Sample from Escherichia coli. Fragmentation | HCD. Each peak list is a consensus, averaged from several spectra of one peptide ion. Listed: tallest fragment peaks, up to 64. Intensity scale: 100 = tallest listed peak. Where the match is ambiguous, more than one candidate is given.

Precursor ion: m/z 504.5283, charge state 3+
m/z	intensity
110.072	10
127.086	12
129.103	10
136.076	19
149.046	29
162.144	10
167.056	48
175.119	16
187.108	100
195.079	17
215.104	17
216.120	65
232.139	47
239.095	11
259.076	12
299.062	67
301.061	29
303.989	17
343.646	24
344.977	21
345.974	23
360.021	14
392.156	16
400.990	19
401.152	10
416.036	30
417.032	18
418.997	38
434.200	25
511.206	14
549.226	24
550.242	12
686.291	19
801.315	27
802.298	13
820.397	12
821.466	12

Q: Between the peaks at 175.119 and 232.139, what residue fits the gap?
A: For a gap of 57.020, the match is glycine (G), with residue mass 57.021.

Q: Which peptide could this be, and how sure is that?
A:
  DVEM[Oxidation]GYN[Deamidated]HDSN[Deamidated]GR - 99%

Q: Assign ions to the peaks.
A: y1+ = 175.119, y2+ = 232.139, y4+ = 434.200, y5+ = 549.226, y6+ = 686.291, y6++ = 343.646, y7+ = 801.315, y7++ = 401.152, y9++ = 511.206, b2+ = 215.104, y7-H2O++ = 392.156, a2+ = 187.108, imm H = 110.072, imm Y = 136.076

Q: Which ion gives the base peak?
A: m/z 187.108 = a2+; the first 2 residues (DV), charge 1+, minus CO.

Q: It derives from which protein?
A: Phospholipase A1 (pldA, P0A921), residues 155 to 167.

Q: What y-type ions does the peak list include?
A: y1, y2, y4, y5, y6, y7 and y9.